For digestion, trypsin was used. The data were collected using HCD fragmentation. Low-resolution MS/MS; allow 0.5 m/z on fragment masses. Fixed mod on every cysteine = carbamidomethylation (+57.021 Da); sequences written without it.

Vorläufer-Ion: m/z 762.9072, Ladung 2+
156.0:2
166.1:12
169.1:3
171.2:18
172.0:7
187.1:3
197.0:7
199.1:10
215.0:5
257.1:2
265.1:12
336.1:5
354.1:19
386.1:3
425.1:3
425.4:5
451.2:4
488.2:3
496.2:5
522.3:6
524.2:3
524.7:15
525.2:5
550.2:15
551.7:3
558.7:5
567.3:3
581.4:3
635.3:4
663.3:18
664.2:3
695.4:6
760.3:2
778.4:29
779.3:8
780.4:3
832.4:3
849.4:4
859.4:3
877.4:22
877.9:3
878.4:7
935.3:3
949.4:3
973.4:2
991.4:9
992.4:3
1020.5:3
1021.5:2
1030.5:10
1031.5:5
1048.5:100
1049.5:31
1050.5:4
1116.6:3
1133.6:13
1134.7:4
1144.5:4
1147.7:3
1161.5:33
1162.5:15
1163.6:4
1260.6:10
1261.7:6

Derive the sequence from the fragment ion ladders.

Converting the precursor at m/z 762.9072 (2+) to neutral mass gives 1523.800 Da.

b ions read from the N-terminal end; the starting point is a proton (1.007):
b 354.1: +353.1 = a gap, not read here
b 451.2: +97.1 = P
b 550.2: +99.0 = V
b 663.3: +113.1 = L/I
b 778.4: +115.1 = D
b 877.4: +99.0 = V
b 991.4: +114.0 = N
b 1048.5: +57.1 = G
b 1161.5: +113.0 = L/I
b 1260.6: +99.1 = V
Last b -> MH+ - H2O (whole peptide): 246.2 = perhaps D + M, or F + V, or M(+15.99) + V (order unknown)

Reading, N- to C-terminus: <353.1>PVLDVNGLV<246.2> (unresolved stretches are given as masses). L = Leu or Ile.

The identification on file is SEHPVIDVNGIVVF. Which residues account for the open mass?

SEH accounts for the 353.1 gap (calc. 353.134).
VF accounts for the 246.2 gap (calc. 246.137).
Calculated mass 1523.798 Da; observed 1523.800 Da.

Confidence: 99%
Peak labels:
| m/z | ion |
|---|---|
| 166.1 | y1 |
| 199.1 | b2-H2O |
| 265.1 | y2 |
| 336.1 | b3-H2O |
| 354.1 | b3 |
| 451.2 | b4 |
| 522.3 | a5 |
| 524.7 | b10 2+ |
| 550.2 | b5 |
| 635.3 | a6 |
| 663.3 | b6 |
| 664.2 | b6 M+1 |
| 760.3 | b7-H2O |
| 778.4 | b7 |
| 779.3 | b7 M+1 |
| 849.4 | a8 |
| 859.4 | b8-H2O |
| 877.4 | b8 |
| 973.4 | b9-H2O |
| 991.4 | b9 |
| 992.4 | b9 M+1 |
| 1020.5 | a10 |
| 1030.5 | b10-H2O |
| 1048.5 | b10 |
| 1049.5 | b10 M+1 |
| 1133.6 | a11 |
| 1144.5 | b11-NH3 |
| 1161.5 | b11 |
| 1162.5 | b11 M+1 |
| 1260.6 | b12 |
| 1261.7 | b12 M+1 |